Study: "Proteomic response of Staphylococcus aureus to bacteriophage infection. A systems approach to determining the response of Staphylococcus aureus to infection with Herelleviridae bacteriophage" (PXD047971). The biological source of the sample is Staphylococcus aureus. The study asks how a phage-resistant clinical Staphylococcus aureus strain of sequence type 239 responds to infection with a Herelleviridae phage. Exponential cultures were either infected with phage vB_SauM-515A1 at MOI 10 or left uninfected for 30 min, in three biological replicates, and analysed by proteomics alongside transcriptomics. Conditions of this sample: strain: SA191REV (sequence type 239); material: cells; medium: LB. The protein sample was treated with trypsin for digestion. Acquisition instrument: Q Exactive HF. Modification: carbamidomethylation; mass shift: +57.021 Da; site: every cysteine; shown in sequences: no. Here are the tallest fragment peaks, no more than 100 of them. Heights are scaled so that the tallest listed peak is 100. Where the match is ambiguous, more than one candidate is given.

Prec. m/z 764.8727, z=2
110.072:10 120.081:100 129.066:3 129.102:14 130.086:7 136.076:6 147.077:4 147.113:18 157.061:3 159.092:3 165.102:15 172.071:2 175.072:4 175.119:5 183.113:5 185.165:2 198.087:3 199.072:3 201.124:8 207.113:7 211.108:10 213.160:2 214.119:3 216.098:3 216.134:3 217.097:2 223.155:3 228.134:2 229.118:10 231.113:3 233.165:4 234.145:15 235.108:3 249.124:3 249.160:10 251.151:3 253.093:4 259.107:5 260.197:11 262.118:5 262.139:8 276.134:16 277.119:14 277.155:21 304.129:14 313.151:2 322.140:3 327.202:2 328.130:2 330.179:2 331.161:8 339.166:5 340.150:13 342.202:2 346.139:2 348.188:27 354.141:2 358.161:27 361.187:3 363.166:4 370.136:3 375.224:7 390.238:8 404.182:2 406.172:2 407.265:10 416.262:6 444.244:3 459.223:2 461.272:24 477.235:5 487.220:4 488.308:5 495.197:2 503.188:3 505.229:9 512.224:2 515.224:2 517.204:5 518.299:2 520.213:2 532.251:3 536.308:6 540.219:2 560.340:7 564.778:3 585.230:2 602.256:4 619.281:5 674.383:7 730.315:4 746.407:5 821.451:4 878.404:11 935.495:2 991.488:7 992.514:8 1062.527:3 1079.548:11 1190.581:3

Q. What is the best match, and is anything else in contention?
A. SSFQSGNFNVINSK
Certainty: very high, 99%
Next best: none found

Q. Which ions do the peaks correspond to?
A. 120.081 (F immonium), 129.102 (y1-H2O), 130.086 (y1-NH3), 147.077 (a2), 147.113 (y1), 157.061 (b2-H2O), 175.072 (b2), 216.134 (y2-H2O), 234.145 (y2), 304.129 (b3-H2O), 322.140 (b3), 327.202 (int. NVI), 330.179 (y3-H2O), 331.161 (y3-NH3), 348.188 (y3), 361.187 (int. FNV), 363.166 (int. SFQ), 406.172 (int. SGNF), 444.244 (y4-NH3), 461.272 (y4), 560.340 (y5), 674.383 (y6), 821.451 (y7), 935.495 (y8), 992.514 (y9), 1062.527 (y10-NH3), 1079.548 (y10), 1190.581 (y11-NH3)